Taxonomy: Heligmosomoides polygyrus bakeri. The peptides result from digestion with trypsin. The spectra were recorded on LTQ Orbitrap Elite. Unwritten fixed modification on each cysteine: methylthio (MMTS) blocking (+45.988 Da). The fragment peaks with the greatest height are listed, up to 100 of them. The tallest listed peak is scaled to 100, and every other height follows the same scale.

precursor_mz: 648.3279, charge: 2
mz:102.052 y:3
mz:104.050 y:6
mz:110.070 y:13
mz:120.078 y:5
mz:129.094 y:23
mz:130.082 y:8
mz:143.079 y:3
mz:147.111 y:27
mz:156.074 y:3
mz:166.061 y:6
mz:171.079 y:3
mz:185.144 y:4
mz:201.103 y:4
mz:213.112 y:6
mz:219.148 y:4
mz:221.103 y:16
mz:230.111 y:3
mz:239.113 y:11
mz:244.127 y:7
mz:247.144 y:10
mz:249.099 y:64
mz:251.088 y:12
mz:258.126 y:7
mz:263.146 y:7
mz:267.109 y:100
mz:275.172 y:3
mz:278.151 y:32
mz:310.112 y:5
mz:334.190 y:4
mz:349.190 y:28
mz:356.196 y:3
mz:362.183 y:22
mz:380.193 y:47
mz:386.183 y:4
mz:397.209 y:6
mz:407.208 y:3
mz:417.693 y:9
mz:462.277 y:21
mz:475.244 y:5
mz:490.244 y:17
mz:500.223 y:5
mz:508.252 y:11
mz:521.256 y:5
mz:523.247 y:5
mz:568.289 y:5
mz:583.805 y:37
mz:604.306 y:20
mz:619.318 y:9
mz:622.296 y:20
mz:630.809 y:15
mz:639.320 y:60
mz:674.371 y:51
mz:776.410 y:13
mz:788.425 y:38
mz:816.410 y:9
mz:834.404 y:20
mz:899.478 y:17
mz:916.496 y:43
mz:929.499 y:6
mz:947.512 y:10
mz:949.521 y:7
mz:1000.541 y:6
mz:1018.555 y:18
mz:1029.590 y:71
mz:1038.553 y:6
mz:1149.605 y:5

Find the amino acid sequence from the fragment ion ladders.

Neutral mass 1294.641 Da (precursor m/z 648.3279, 2+).

y ladder, read from the C-terminal end, beginning with water plus a proton (19.018):
y1 147.111: +128.093 = K
y2 278.151: +131.040 = M
y3 349.190: +71.039 = A
y4 462.277: +113.087 = L/I
The gap from the last y ion to the whole peptide (MH+) is 833.37, which corresponds to an unresolved gap

The b-ion series, read from the N-terminus, with a start of 1.007 (one proton):
b2 267.109: +266.102 = a mass that would fit E + H
b3 380.193: +113.084 = L/I
b4 508.252: +128.059 = Q
b5 622.296: +114.044 = N

Joining the ladders at b 622.296 and y 462.277: 212.08 = a mass that would fit D + P

Together the steps give {266.102}LQN{212.08}LAMK, with each open stretch written as its mass. Any L could be I.

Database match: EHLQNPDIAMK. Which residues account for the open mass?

266.102 = EH (calculated 266.102)
212.08 = PD (calculated 212.080)
The whole peptide comes to 1294.634 Da, against 1294.641 measured.

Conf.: good
What each peak is:
110.070  immonium H
147.111  y1
239.113  a2
249.099  b2-H2O
267.109  b2
278.151  y2
349.190  y3
356.196  internal LQN
362.183  b3-H2O
380.193  b3
397.209  internal PDIA
417.693  b7^2
462.277  y4
490.244  b4-H2O
508.252  b4
583.805  y10^2
622.296  b5
639.320  p-H2O^2